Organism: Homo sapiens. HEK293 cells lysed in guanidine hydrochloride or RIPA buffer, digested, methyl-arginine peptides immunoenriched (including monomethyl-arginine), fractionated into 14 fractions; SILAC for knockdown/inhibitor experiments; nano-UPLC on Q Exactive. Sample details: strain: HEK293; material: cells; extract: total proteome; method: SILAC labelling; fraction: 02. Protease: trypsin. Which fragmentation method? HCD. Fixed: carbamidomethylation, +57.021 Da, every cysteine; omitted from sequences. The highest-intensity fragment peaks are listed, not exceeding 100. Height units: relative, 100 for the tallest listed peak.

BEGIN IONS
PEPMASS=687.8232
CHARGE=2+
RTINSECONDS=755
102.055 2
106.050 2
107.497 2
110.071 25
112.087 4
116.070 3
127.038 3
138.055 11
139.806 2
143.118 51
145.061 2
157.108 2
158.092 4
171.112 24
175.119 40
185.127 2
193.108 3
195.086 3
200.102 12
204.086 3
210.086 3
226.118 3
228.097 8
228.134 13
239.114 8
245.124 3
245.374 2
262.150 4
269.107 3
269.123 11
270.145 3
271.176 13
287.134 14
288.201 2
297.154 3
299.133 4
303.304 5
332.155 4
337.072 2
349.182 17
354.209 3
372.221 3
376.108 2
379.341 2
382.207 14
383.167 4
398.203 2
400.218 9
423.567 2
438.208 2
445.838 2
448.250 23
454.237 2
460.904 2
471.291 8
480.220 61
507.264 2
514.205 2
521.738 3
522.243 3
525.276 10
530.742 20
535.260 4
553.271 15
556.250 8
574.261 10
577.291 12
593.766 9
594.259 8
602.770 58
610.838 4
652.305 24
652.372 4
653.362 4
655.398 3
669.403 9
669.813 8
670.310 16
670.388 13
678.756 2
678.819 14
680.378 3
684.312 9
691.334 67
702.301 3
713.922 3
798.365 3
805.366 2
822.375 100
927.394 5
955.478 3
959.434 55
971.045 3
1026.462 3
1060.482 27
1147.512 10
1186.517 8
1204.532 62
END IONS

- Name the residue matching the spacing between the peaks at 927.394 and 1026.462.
  Measured gap 99.068 versus residue mass 99.068: a match to valine (V).

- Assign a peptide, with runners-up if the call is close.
  AVGSTHMNEVSSR
Probability correct: 99%

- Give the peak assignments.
  102.055 -> Imm-E, 110.071 -> Imm-H, 112.087 -> Imm-R-17, 143.118 -> a2, 145.061 -> int. GS, 157.108 -> y1-18, 158.092 -> y1-17, 171.112 -> b2, 175.119 -> y1, 228.134 -> b3, 239.114 -> int. TH, 245.124 -> y2-17, 262.150 -> y2, 269.107 -> int. HM, 297.154 -> b4-18, 332.155 -> y3-17, 349.182 -> y3, 383.167 -> int. GSTH, 398.203 -> b5-18, 448.250 -> y4, 480.220 -> y8^2+, 521.738 -> y9-18^2+, 522.243 -> y9-18^2+ isotope, 525.276 -> a6, 530.742 -> y9^2+, 535.260 -> b6-18, 553.271 -> b6, 574.261 -> y10^2+, 577.291 -> y5, 593.766 -> y11-18^2+, 594.259 -> y11-17^2+, 602.770 -> y11^2+, 652.305 -> y12^2+, 678.819 -> precursor-18^2+, 684.312 -> b7, 691.334 -> y6, 822.375 -> y7, 927.394 -> b9, 959.434 -> y8, 1026.462 -> b10, 1060.482 -> y9, 1147.512 -> y10, 1186.517 -> y11-18, 1204.532 -> y11